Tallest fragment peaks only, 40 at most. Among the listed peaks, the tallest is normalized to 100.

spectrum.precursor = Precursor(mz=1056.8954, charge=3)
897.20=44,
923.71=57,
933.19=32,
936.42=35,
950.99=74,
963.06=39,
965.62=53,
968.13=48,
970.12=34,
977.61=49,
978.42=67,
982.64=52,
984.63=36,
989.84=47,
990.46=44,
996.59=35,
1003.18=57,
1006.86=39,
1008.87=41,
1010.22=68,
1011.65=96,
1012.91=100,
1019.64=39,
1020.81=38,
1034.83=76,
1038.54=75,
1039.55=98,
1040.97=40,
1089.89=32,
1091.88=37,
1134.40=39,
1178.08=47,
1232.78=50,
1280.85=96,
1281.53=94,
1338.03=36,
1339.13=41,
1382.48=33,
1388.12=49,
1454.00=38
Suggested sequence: IPAIVDPNGPDGKPMNVFESGAILLYLAEK, 0.90
PTMs: none
Molecular formula: C145H230N34O43S
Monoisotopic mass: 3167.6577 Da
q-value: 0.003
Neutral mass: 3167.664 Da
Order not fixed by the main ion series: I1-I4, P7-D11, G12-E19, S20-K30
Peak labels:
897.20=44 unassigned,
923.71=57 unassigned,
933.19=32 unassigned,
936.42=35 unassigned,
950.99=74 unassigned,
963.06=39 unassigned,
965.62=53 unassigned,
968.13=48 unassigned,
970.12=34 unassigned,
977.61=49 unassigned,
978.42=67 unassigned,
982.64=52 unassigned,
984.63=36 unassigned,
989.84=47 unassigned,
990.46=44 unassigned,
996.59=35 b19++,
1003.18=57 unassigned,
1006.86=39 unassigned,
1008.87=41 unassigned,
1010.22=68 unassigned,
1011.65=96 unassigned,
1012.91=100 unassigned,
1019.64=39 unassigned,
1020.81=38 unassigned,
1034.83=76 unassigned,
1038.54=75 unassigned,
1039.55=98 unassigned,
1040.97=40 y19++,
1089.89=32 unassigned,
1091.88=37 unassigned,
1134.40=39 unassigned,
1178.08=47 unassigned,
1232.78=50 unassigned,
1280.85=96 y24++,
1281.53=94 unassigned,
1338.03=36 y25++,
1339.13=41 unassigned,
1382.48=33 unassigned,
1388.12=49 y26++,
1454.00=38 unassigned

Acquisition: The biological source of the sample is Selaginella moellendorffii. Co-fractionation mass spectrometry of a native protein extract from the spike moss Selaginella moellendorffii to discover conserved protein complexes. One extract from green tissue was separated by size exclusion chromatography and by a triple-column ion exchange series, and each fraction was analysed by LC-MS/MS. Sample conditions: run type: fraction series; material: green tissue; extract: native protein extract, size exclusion chromatography; fraction: SEC fraction 26. Proteins were proteolysed with trypsin. The instrument was Orbitrap Fusion Lumos. Fragment tolerance: 0.5 m/z.